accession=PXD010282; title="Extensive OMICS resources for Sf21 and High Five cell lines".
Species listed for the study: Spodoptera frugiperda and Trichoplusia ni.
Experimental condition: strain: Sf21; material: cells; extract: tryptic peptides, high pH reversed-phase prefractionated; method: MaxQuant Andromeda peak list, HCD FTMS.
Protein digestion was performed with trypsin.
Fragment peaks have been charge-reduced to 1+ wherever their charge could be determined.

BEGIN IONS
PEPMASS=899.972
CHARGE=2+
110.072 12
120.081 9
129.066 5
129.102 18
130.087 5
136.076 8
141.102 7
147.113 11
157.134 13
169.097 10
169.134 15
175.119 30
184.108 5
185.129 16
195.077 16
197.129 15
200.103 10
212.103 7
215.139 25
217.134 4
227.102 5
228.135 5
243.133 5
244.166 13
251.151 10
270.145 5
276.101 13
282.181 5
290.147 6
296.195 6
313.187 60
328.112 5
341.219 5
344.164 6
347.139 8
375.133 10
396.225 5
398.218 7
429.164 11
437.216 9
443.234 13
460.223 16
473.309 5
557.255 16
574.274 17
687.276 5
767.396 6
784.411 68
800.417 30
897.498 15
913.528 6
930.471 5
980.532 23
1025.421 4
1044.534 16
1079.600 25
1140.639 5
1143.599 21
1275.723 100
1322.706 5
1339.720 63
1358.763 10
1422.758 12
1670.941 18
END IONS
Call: IAQM[+15.9949]PVVM[+15.9949]IPIHFDR
ID confidence: 0.99
Formula: C81H131N21O21S2
Theoretical neutral mass: 1797.9270 Da
Intensity explained: 68%
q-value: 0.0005
Peak identities: 175.119 [y1 +R] | 290.147 [y2 +D] | 437.216 [y3 +F] | 574.274 [y4 +H] | 784.411 [y6 +PI] | 897.498 [y7 +I] | 1044.534 [y8 +M[+15.9949]] | 1143.599 [y9 +V] | 1339.720 [y11 +PV] | 185.129 [b2 +IA] | 313.187 [b3 +Q] | 460.223 [b4 +M[+15.9949]] | 980.532 [y8-CH4SO] | 1079.600 [y9-CH4SO] | 1275.723 [y11-CH4SO] | 1322.706 [y11-NH3] | 1422.758 [y12-CH4SO] | 396.225 [b4-CH4SO] | 157.134 [a2] | 169.134 [internal PV-CO] | 197.129 [internal PV] | 200.103 [internal AQ] | 251.151 [internal IH] | 276.101 [internal QM[+15.9949]] | 296.195 [internal PVV] | 344.164 [internal M[+15.9949]PV] | 347.139 [internal AQM[+15.9949]] | 398.218 [internal IHF] | 443.234 [internal M[+15.9949]PVV] | 110.072 [immonium H] | 120.081 [immonium F]